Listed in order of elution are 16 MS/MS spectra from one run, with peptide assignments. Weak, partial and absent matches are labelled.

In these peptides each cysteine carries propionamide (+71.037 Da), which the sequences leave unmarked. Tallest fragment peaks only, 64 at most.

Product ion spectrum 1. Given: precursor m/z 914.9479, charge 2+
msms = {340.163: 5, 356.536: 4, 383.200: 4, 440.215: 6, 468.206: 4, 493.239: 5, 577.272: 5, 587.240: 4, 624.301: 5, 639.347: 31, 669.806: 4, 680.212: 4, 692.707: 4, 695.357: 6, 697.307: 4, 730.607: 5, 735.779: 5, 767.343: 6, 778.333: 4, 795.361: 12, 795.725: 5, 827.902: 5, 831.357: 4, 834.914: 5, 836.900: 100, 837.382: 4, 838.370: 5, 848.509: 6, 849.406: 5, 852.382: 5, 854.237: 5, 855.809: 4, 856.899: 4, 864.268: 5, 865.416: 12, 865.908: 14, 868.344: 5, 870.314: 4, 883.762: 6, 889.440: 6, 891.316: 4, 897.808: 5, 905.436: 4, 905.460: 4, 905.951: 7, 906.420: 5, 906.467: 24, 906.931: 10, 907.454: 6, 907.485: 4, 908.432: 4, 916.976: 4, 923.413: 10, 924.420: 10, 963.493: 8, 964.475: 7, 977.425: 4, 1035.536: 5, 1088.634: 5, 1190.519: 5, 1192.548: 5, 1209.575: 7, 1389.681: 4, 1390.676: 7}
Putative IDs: {"VGP[Oxidation]P[Oxidation]GPSGNAGPP[Oxidation]GPP[Oxidation]GPAGK": 0.30}
Observed mass: 1827.881 Da
Peak annotations: int NAGP at 340.163; b4 at 383.200; b5 at 440.215; int PP[Oxidation]GPAG at 493.239; b7 at 624.301; y7 at 639.347; b9-NH3 at 778.333; b9 at 795.361; y19-H2O++ at 827.902; y19++ at 836.900; y20-NH3++ at 856.899; y20++ at 865.416; y10-NH3 at 889.440; prec-H2O++ at 905.951; prec-NH3++ at 906.420; y10 at 906.467; b11 at 923.413; b11 isotope at 924.420; y11 at 963.493; y16 at 1389.681

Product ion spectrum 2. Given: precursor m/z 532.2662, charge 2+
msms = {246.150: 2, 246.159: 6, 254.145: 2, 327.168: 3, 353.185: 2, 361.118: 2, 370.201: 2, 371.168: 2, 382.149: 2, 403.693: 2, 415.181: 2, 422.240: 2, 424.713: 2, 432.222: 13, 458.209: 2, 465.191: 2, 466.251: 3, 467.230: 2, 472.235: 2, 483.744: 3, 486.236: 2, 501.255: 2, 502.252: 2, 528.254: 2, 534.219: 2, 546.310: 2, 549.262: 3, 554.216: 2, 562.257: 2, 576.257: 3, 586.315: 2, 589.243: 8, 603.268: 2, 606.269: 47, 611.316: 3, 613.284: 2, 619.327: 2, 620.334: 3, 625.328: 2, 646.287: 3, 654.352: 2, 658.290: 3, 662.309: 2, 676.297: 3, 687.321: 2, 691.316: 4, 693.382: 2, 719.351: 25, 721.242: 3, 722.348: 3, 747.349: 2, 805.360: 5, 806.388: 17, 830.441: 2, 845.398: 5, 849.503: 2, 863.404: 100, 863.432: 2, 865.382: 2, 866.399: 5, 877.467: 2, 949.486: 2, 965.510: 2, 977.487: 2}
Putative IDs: {"SIGSLCADAR": 0.99}
Modified residues: only the fixed ones; Theoretical neutral mass: 1062.5128 Da; Precursor error: +4.7 ppm; Bonds covered: 6 of 9; Observed mass: 1062.518 Da
Peak annotations: y2 at 246.159; b4-H2O at 327.168; int CAD at 361.118; y7++ at 403.693; y4 at 432.222; y5-NH3 at 589.243; y5 at 606.269; y6 at 719.351; y7 at 806.388; y8-H2O at 845.398; y8 at 863.404

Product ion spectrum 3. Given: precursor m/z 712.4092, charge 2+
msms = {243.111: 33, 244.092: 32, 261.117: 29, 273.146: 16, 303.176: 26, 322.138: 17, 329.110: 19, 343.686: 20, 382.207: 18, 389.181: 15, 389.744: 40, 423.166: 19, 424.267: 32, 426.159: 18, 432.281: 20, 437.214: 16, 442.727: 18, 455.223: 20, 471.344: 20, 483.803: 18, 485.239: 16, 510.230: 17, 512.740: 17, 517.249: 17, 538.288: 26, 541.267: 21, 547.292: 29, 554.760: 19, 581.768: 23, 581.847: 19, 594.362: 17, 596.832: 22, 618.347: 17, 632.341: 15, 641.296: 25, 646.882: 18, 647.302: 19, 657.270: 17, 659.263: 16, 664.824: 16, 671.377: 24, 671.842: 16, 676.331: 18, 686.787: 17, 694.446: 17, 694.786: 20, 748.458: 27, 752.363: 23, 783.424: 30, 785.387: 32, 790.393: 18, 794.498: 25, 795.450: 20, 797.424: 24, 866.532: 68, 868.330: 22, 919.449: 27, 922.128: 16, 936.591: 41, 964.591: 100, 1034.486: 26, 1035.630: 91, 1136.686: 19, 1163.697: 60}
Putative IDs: {"VLRPQVTAVAQQN": 0.65}
Observed mass: 1422.804 Da
Peak annotations: y2-NH3 at 244.092; y2 at 261.117; y3 at 389.181; b8-H2O++ at 424.267; b5 at 594.362; b7 at 794.498; b9 at 964.591; b10 at 1035.630; b11 at 1163.697

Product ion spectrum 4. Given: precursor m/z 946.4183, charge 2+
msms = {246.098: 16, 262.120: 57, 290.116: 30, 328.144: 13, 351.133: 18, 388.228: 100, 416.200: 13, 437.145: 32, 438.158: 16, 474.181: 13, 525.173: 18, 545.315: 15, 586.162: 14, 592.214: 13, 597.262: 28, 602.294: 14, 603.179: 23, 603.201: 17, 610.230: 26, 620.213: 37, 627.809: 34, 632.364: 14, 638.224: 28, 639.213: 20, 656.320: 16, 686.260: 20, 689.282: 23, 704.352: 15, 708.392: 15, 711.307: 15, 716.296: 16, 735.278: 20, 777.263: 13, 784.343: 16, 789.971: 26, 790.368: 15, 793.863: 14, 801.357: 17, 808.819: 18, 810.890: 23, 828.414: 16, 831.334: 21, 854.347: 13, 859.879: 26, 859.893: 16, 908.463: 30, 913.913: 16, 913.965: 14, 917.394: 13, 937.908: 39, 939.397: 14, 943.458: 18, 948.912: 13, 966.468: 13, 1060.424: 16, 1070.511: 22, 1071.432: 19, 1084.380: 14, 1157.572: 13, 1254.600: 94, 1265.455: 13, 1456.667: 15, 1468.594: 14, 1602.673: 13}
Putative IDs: {"[Formyl]-NYMSNPSYNYEIVNR": 0.35}
Observed mass: 1890.822 Da
Peak annotations: y3 at 388.228; b3 at 437.145; a5 at 610.230; b5-H2O at 620.213; y10++ at 627.809; b5 at 638.224; b6 at 735.278; y13++ at 793.863; prec-NH3++ at 937.908; y8 at 1070.511; y9 at 1157.572; y10 at 1254.600

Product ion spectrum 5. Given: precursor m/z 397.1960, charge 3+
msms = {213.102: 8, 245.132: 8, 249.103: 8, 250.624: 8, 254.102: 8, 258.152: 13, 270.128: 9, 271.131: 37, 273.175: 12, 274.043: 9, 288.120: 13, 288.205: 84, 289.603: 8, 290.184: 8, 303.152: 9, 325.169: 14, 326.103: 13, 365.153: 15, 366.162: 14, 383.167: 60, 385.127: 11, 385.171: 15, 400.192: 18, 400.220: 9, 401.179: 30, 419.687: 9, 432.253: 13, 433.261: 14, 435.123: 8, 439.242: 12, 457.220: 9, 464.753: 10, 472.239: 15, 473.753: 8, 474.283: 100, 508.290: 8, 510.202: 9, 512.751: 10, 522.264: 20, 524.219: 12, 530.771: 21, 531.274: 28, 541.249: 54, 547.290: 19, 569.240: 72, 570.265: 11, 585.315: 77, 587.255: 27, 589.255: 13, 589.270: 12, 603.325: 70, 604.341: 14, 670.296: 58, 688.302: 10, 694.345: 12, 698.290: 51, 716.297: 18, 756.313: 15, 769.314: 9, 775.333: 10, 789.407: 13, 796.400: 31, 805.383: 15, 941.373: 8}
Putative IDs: {"EDRWEWLR": 0.99}
Modified residues: none; Theoretical neutral mass: 1188.5676 Da; Precursor error: -1.2 ppm; Bonds covered: 5 of 7; Observed mass: 1188.566 Da
Peak annotations: y2 at 288.205; b3-H2O at 383.167; b3 at 401.179; y3 at 474.283; y7-NH3++ at 522.264; y7++ at 530.771; b4-H2O at 569.240; y4-H2O at 585.315; b4 at 587.255; y4 at 603.325; a5 at 688.302; b5-H2O at 698.290; b5 at 716.297; y5 at 789.407

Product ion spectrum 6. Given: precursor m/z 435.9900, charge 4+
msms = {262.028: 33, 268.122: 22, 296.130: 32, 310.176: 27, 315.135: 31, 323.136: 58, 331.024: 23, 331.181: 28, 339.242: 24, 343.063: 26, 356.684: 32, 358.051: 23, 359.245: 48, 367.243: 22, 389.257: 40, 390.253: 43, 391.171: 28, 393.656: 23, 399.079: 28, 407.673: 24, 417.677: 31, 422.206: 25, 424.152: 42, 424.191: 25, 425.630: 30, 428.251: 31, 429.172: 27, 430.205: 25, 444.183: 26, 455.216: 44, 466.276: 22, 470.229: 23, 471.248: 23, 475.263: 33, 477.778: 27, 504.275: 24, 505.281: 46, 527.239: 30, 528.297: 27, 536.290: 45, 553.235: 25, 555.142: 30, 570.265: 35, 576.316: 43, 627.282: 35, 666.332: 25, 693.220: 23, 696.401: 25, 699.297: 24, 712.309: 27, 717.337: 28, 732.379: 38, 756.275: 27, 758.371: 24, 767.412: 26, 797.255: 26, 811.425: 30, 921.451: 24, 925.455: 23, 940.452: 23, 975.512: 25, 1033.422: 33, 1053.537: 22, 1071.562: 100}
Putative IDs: unidentified
Observed mass: 1739.931 Da

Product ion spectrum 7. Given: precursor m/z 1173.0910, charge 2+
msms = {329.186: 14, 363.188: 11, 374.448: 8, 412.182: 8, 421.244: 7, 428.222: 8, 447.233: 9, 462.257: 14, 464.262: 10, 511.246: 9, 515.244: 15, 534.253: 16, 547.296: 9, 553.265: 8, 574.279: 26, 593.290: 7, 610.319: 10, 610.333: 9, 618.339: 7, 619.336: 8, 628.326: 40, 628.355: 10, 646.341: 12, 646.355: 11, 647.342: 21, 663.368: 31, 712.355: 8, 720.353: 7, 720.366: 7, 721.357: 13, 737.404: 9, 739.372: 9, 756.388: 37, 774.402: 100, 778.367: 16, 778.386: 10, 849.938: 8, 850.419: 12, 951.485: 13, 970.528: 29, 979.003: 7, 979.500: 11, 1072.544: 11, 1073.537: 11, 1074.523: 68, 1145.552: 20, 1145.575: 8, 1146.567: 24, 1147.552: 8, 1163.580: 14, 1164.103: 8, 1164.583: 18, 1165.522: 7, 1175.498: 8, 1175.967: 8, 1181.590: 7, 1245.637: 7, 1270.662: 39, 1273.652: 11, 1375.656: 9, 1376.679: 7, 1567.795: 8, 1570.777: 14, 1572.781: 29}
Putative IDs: {"TVTSGSIQPVTQAPQAGQMVDTK picked at isotope +1": 0.80, "TVTSGSIQPVTQ[Deamidated]APQAGQMVDTK": 0.05}
Observed mass: 2344.167 Da (M+1 peak)
Peak annotations (top candidate): y3 at 363.188; b5-H2O at 428.222; y4 at 462.257; b6-H2O at 515.244; y5 at 593.290; b7-H2O at 628.326; b7 at 646.341; b7 isotope at 647.342; y6 at 721.357; b8-H2O at 756.388; b8 at 774.402; y7 at 778.367; y16++ at 849.938; b10 at 970.528; y21++ at 1072.544; y10 at 1074.523; y11 at 1145.552; prec-H2O++ at 1163.580; prec-NH3++ at 1164.103; b13 at 1270.662; y15 at 1570.777

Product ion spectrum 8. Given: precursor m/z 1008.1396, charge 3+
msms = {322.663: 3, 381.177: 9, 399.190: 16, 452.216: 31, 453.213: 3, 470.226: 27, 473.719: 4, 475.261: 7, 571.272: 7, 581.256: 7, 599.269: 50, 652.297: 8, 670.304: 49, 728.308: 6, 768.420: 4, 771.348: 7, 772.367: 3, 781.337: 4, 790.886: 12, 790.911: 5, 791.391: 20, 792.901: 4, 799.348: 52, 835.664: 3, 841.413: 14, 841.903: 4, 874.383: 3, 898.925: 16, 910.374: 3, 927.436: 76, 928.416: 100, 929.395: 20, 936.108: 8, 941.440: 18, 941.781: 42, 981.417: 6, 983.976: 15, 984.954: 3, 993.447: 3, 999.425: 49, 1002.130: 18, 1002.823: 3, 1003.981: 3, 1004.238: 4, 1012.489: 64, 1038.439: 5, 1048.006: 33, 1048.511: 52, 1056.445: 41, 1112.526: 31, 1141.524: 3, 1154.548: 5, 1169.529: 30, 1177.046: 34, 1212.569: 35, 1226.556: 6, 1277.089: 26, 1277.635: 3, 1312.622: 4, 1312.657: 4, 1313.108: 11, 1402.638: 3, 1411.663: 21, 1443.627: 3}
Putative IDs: {"IPEGTTAEEAGIGDTPSLEDEAAGHVTQAR": 0.90}
Modified residues: none; Theoretical neutral mass: 3021.4163 Da; Precursor error: -6.4 ppm; Bonds covered: 13 of 29; Observed mass: 3021.397 Da
Peak annotations: y4 at 475.261; y7 at 768.420; y15++ at 790.886; y15++ isotope at 791.391; y16++ at 841.413; y17++ at 898.925; y18++ at 927.436; b9 at 928.416; y19++ at 983.976; y20-NH3++ at 1003.981; y20++ at 1012.489; y21++ at 1048.006; y21++ isotope at 1048.511; y22++ at 1112.526; y11 at 1154.548; y23++ at 1177.046; y24++ at 1212.569

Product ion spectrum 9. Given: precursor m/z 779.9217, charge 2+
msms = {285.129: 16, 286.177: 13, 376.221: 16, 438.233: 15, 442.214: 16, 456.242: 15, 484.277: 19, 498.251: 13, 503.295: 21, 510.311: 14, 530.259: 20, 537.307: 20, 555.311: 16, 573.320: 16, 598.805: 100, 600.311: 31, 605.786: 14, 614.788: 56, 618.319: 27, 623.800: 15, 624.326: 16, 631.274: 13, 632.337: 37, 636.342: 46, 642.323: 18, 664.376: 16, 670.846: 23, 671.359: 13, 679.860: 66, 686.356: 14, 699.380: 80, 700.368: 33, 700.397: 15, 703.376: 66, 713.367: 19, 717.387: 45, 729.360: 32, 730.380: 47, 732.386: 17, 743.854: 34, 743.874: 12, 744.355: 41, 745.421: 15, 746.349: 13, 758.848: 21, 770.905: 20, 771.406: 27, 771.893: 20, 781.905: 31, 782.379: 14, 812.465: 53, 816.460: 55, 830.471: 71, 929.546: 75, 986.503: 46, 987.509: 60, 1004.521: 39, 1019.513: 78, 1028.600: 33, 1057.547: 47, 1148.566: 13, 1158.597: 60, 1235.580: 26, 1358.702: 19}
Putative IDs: {"VTSLTACLVD[Dehydrated]QSLR": 0.40, "VTSLT[Dehydrated]ACLVDQSLR": 0.10}
The doubt is over which residue is modified.
Observed mass: 1557.829 Da
Peak annotations (top candidate): int LTA at 286.177; int LVD[Dehydrated]Q at 438.233; b5-H2O at 484.277; y4 at 503.295; b6-H2O at 555.311; b6 at 573.320; y5 at 600.311; y11++ at 636.342; y12++ at 679.860; y6 at 699.380; b7-H2O at 729.360; y13++ at 730.380; prec-H2O++ at 770.905; prec-NH3++ at 771.406; y7 at 812.465; y8 at 986.503; y9 at 1057.547; y10 at 1158.597; y12 at 1358.702

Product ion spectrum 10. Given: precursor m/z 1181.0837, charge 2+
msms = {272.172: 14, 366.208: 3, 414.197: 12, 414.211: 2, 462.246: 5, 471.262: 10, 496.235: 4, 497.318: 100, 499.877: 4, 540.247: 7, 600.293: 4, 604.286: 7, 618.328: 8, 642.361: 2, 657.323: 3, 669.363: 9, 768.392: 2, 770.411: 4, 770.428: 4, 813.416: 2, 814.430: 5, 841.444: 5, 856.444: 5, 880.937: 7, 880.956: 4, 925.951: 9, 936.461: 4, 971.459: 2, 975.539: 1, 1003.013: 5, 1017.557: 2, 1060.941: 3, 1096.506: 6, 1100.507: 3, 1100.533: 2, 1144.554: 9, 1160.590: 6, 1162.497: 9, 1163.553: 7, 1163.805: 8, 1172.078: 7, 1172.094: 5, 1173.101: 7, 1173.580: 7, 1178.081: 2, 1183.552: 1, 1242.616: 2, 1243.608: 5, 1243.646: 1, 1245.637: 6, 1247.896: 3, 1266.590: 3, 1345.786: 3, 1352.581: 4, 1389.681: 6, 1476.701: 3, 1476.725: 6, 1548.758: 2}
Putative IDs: {"DQIGVSGGVASFVCQATGDPKPR picked at isotope +1": 0.85, "DQIGVSGGVASFVCQ[Deamidated]ATGDPKPR": 0.05}
Deamidation and a 13C precursor both add about 1 Da.
Modified residues: only the fixed ones; Theoretical neutral mass: 2359.1590 Da; Bonds covered: 12 of 22; Observed mass: 2360.153 Da (M+1 peak)
Peak annotations (top candidate): y2 at 272.172; b4 at 414.197; b5-NH3 at 496.235; y4 at 497.318; b6 at 600.293; b7 at 657.323; y6 at 669.363; y7 at 770.411; b9 at 813.416; y8 at 841.444; y17++ at 880.937; b12-H2O at 1100.533; prec-NH3++ at 1172.078; y11 at 1242.616; y12 at 1389.681; y13 at 1476.725

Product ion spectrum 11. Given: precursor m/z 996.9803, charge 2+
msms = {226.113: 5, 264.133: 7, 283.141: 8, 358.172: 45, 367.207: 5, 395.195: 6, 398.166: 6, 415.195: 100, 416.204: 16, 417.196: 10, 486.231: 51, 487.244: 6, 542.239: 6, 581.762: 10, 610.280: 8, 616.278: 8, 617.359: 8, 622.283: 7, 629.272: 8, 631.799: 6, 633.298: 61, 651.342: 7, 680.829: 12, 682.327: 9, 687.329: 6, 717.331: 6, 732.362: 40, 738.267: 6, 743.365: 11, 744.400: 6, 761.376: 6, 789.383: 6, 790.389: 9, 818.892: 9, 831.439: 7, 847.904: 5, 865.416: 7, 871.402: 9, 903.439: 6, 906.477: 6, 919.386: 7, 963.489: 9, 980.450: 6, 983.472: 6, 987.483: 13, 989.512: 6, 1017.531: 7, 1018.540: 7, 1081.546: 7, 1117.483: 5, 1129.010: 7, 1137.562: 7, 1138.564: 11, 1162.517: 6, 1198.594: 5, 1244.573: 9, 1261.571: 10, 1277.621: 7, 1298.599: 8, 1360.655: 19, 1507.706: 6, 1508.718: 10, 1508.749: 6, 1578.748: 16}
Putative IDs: {"QYLVFHDGDSVVFAGPAGN": 0.90}
Modified residues: none; Theoretical neutral mass: 1991.9377 Da; Precursor error: +4.2 ppm; Bonds covered: 8 of 18; Observed mass: 1991.946 Da
Peak annotations: a2 at 264.133; int GPAG at 283.141; y4 at 358.172; y5-NH3 at 398.166; y5 at 415.195; y6 at 486.231; b10++ at 581.762; y7-NH3 at 616.278; b11-H2O++ at 622.283; y7 at 633.298; b5 at 651.342; b12++ at 680.829; y8 at 732.362; y9 at 831.439; b7 at 903.439; b10 at 1162.517; b11-NH3 at 1244.573; b11 at 1261.571; b12 at 1360.655; b13 at 1507.706; b13 isotope at 1508.718; b14 at 1578.748

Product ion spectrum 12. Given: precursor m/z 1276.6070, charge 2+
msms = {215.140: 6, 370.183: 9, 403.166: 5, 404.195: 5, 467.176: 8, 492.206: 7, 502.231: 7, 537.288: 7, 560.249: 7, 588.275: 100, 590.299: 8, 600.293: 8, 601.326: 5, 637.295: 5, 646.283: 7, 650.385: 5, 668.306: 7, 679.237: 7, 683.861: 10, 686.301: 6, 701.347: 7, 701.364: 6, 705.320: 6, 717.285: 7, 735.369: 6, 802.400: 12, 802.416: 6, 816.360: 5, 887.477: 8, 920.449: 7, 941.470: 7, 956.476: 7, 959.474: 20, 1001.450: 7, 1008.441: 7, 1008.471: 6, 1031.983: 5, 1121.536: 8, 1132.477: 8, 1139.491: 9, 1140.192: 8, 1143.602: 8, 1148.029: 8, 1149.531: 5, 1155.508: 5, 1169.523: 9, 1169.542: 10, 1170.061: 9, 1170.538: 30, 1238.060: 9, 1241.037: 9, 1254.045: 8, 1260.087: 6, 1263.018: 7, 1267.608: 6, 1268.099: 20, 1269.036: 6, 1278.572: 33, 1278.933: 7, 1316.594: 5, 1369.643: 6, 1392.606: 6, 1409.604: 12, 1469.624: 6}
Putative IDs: {"TLPFGESQVAICDGNFTIPDNSR": 0.90}
Modified residues: only the fixed ones; Theoretical neutral mass: 2551.2013 Da; Precursor error: -0.7 ppm; Bonds covered: 6 of 22; Observed mass: 2551.199 Da
Peak annotations: b2 at 215.140; int ICD at 403.166; y5 at 588.275; int PFGESQ at 646.283; y6 at 701.364; y12++ at 705.320; y7 at 802.400; b9-H2O at 941.470; b9 at 959.474; b11 at 1143.602; y21++ at 1169.542; prec-H2O++ at 1267.608; prec-NH3++ at 1268.099; y12-NH3 at 1392.606; y12 at 1409.604

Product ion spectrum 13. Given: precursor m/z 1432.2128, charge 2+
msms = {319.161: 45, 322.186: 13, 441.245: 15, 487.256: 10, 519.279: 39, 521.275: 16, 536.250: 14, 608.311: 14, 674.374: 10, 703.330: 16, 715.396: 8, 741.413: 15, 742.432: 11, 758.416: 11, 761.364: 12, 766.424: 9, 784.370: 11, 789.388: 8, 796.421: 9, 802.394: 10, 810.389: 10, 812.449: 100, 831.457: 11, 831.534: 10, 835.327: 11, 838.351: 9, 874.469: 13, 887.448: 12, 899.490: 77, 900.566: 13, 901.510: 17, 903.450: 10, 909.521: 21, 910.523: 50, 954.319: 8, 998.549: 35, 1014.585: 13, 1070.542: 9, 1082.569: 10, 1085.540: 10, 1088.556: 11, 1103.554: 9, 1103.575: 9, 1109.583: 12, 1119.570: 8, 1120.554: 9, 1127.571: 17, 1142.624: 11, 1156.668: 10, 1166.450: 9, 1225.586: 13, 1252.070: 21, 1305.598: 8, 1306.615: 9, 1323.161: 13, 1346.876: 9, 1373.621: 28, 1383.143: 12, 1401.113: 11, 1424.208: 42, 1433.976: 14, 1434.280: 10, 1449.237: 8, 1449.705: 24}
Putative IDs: no reliable match
Observed mass: 2862.411 Da

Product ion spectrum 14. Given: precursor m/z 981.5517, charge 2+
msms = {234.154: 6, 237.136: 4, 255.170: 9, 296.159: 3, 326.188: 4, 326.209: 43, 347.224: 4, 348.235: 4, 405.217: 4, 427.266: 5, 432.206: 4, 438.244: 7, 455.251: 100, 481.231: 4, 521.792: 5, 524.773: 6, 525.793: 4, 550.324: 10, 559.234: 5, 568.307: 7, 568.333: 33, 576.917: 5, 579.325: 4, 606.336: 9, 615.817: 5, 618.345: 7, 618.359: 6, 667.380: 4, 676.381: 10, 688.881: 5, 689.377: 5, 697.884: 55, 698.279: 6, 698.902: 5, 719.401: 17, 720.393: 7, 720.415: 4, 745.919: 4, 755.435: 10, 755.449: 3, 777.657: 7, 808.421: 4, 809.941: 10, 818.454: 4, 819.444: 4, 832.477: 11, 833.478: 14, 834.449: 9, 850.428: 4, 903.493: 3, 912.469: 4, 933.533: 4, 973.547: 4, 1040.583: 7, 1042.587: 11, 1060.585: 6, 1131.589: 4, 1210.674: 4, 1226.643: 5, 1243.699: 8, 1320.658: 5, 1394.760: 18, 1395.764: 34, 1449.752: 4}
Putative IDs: {"[Formyl]-LLAELPASVHALTGVDLSK": 0.90}
Modified residues: formylation on the N-terminus; Theoretical neutral mass: 1961.0833 Da; Precursor error: +2.8 ppm; Bonds covered: 9 of 18; Observed mass: 1961.089 Da
Peak annotations: int VH at 237.136; b2 at 255.170; b3 at 326.209; y3 at 347.224; b4 at 455.251; b5-H2O at 550.324; b5 at 568.333; y6 at 618.345; y14-H2O++ at 688.881; y14-NH3++ at 689.377; y14++ at 697.884; y7 at 719.401; y15-NH3++ at 745.919; y16-H2O++ at 809.941; y8 at 832.477; y10 at 1040.583; b12 at 1243.699; y14 at 1394.760

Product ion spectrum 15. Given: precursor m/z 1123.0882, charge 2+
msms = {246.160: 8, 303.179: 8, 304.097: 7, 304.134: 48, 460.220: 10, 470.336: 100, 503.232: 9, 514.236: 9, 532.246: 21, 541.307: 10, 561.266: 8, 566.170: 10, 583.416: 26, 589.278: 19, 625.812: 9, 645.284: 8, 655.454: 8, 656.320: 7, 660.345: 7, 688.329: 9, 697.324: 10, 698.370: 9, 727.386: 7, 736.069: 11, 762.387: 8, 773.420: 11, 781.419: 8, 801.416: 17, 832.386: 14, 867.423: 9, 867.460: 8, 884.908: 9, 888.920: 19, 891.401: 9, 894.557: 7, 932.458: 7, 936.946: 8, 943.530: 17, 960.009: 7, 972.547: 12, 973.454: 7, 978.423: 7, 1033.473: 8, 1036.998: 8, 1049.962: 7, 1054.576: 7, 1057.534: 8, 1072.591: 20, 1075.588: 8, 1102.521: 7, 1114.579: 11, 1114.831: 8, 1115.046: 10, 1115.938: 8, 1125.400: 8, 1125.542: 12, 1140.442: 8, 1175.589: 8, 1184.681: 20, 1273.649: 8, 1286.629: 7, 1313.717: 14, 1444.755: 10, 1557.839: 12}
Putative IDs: {"M[Oxidation]GVLDGVLMELQDCALPLLK": 0.90}
Modified residues: oxidation on M1; Theoretical neutral mass: 2244.1568 Da; Precursor error: +2.3 ppm; Bonds covered: 9 of 19; Observed mass: 2244.162 Da
Peak annotations: b3 at 304.134; y4 at 470.336; b5-H2O at 514.236; b5 at 532.246; y5 at 583.416; b7 at 688.329; a8 at 773.420; b8 at 801.416; b9 at 932.458; y8 at 943.530; y9-NH3 at 1054.576; prec-NH3++ at 1114.579; y10 at 1184.681; y11 at 1313.717; y12 at 1444.755; y13 at 1557.839

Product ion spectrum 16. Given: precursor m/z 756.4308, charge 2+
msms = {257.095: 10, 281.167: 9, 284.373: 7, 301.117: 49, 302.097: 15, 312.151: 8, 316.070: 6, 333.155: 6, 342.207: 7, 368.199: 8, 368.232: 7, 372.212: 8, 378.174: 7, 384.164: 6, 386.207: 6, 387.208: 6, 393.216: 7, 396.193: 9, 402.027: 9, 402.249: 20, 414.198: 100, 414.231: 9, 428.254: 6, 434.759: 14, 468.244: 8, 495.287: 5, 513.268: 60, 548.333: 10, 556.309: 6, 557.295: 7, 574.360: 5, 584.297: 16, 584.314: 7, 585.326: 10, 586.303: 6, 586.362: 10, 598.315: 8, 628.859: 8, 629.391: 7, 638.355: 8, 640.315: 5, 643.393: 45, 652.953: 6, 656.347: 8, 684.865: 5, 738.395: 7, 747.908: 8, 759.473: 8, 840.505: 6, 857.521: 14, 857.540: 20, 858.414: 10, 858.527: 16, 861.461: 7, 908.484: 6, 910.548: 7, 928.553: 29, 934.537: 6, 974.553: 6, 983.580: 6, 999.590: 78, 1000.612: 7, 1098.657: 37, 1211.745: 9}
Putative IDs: {"[Formyl]-SANLVAATLGAILNR": 0.90}
Modified residues: formylation on the N-terminus; Theoretical neutral mass: 1510.8467 Da; Precursor error: +0.2 ppm; Bonds covered: 8 of 14; Observed mass: 1510.847 Da
Peak annotations: b3 at 301.117; b4-H2O at 396.193; y3 at 402.249; b4 at 414.198; b5 at 513.268; a6 at 556.309; b6 at 584.297; y5 at 586.362; y6 at 643.393; prec-NH3++ at 747.908; y8-NH3 at 840.505; y8 at 857.521; b10-H2O at 908.484; y9-H2O at 910.548; y9 at 928.553; y10 at 999.590; y11 at 1098.657; y12 at 1211.745

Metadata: Source organism: Homo sapiens. Recorded for this sample: material: cerebral cortex; clinical group: chronic traumatic encephalopathy; extract: sarkosyl-insoluble fraction. Proteolysis was carried out with trypsin. Spectra were acquired on timsTOF Pro.